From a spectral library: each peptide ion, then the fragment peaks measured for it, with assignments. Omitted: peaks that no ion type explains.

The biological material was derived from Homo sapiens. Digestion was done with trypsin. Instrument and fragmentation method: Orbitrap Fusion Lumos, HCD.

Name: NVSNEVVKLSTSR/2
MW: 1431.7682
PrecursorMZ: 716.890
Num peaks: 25
175.12 14 y1+
186.12 100 a2+
197.09 5 b2-NH3+
202.08 10 int. SN
214.12 35 b2+
244.09 7 int. NE
262.15 5 y2+
283.14 5 b3-H2O+
301.15 7 b3+
313.11 4 int. SNE-H2O
331.13 22 int. SNE
363.20 6 y3+
430.19 13 int. VSNE
450.23 29 y4+
527.21 6 b5-NH3+
544.24 18 b5+
563.32 29 y5+
610.34 20 y11++
691.41 35 y6+
790.48 55 y7+
889.55 28 y8+
1018.59 12 y9+
1132.64 19 y10+
1202.64 20 y11-NH3+
1219.67 55 y11+
Probability correct: 99%

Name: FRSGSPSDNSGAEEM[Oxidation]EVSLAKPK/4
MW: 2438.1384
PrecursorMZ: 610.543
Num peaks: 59
120.08 5 Imm-F
129.10 33 y1-H2O+
145.06 4 int. SG
147.11 5 y1+
167.08 4 int. SP-H2O
185.09 4 int. SP
200.14 16 int. AK
201.09 4 int. AE
201.12 5 int. SL
202.08 6 int. NS
216.10 4 int. SGA
226.16 15 y2-H2O+
230.08 5 int. DN
244.17 63 y2+
259.07 4 int. EM[Oxidation]-H2O
272.16 4 int. SLA
277.09 12 int. EM[Oxidation]
282.11 7 int. PSD-H2O
287.15 10 b2-NH3+
300.12 8 int. PSD
304.18 7 b2+
307.66 6 b6-H2O++
316.66 17 b6++
351.17 4 b7-H2O++
360.18 4 b7++
372.26 19 y3+
388.12 11 int. EEM[Oxidation]-H2O
406.13 7 int. EEM[Oxidation]
408.69 4 b8-H2O++
414.16 4 int. PSDN
443.30 19 y4+
448.23 6 b4+
507.27 22 a5+
517.25 19 b5-H2O+
535.26 100 b5+
556.38 13 y5+
565.30 4 y10-H2O++
574.31 5 y10++
629.82 5 y11-H2O++
638.82 5 y11++
643.42 62 y6+
670.86 5 y13-CH4SO++
674.35 4 y12++
691.35 8 a7+
701.34 10 b7-H2O+
702.32 5 b7-NH3+
702.85 8 y13++
714.37 4 y14-CH4SO++
719.35 18 b7+
742.48 16 y7+
746.37 9 y14++
816.36 6 b8-H2O+
834.38 43 b8+
871.53 15 y8+
948.42 10 b9+
954.56 8 y9-CH4SO+
1018.56 8 y9+
1083.61 5 y10-CH4SO+
1147.60 5 y10+
Probability correct: 99%

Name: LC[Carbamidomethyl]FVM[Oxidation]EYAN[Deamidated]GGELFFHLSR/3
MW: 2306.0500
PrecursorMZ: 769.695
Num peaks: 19
110.07 39 Imm-H
120.08 100 Imm-F
136.08 64 Imm-Y
175.12 22 y1+
245.13 10 y2-NH3+
262.15 9 y2+
274.12 28 b2+
330.18 20 y5++
421.19 10 b3+
440.15 10 int. M[Oxidation]EY
512.29 11 y4+
639.32 11 y11++
659.36 18 y5+
806.43 27 y6+
919.52 10 y7+
920.52 12 y7+ isotope
1162.60 15 y10+
1277.63 20 y11+
1348.66 15 y12+
Probability correct: 98%

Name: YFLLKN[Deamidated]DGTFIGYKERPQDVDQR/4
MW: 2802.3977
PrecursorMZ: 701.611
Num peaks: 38
120.08 35 Imm-F
136.08 27 Imm-Y
175.12 7 y1+
226.12 2 int. PQ
233.16 6 int. FL-CO
242.19 5 int. LK
261.16 4 int. FL
283.14 36 a2+
285.17 4 y2-H2O+
286.15 7 y2-NH3+
303.18 100 y2+
311.14 34 b2+
424.22 14 b3+
497.58 3 y12+++
507.26 3 y8++
517.27 10 y4+
535.28 3 y13+++
571.78 5 y9++
635.83 8 y10++
713.68 3 y18+++
717.36 7 y11++
717.86 7 y11++ isotope
737.36 4 y12-NH3++
745.87 55 y12++
756.38 7 y19+++
802.42 19 y13++
840.39 4 y7-NH3+
857.41 7 y7+
875.95 9 y14++
926.47 2 y15++
954.98 7 y16++
1012.50 6 y17++
1035.52 4 b9-H2O+
1053.53 5 b9+
1061.00 2 y18-H2O++
1061.50 5 y18-NH3++
1070.01 15 y18++
1200.59 4 b10+
Probability correct: 99%

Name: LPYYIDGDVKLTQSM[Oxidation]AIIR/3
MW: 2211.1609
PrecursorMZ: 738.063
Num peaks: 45
136.08 100 Imm-Y
175.12 32 y1+
183.15 47 a2+
211.14 41 b2+
288.08 26 int. DGD
288.20 13 y2+
374.21 20 b3+
387.15 20 int. DGDV
392.18 9 int. YID
401.17 19 int. IDGD
401.29 9 y3+
424.19 53 int. PYY
472.32 13 y4+
509.28 28 a4+
537.27 25 b4+
555.37 12 y5-CH4SO+
556.84 17 y10-CH4SO++
588.84 15 y10++
606.38 11 y11-CH4SO++
638.38 15 y11++
642.39 33 y6-CH4SO+
652.30 12 int. PYYID
706.39 28 y6+
724.41 11 y13++
749.92 11 y14-CH4SO++
750.42 12 y14-CH4SO++ isotope
770.45 32 y7-CH4SO+
781.92 17 y14++
806.45 17 y15-CH4SO++
834.45 31 y7+
838.46 13 y15++
838.96 16 y15++ isotope
871.50 88 y8-CH4SO+
887.99 25 y16-CH4SO++
919.99 16 y16++
935.50 60 y8+
969.52 17 y17-CH4SO++
984.58 90 y9-CH4SO+
1001.52 14 y17++
1048.58 50 y9+
1112.68 43 y10-CH4SO+
1176.68 19 y10+
1211.75 14 y11-CH4SO+
1383.79 11 y13-CH4SO+
1498.82 17 y14-CH4SO+
Probability correct: 99%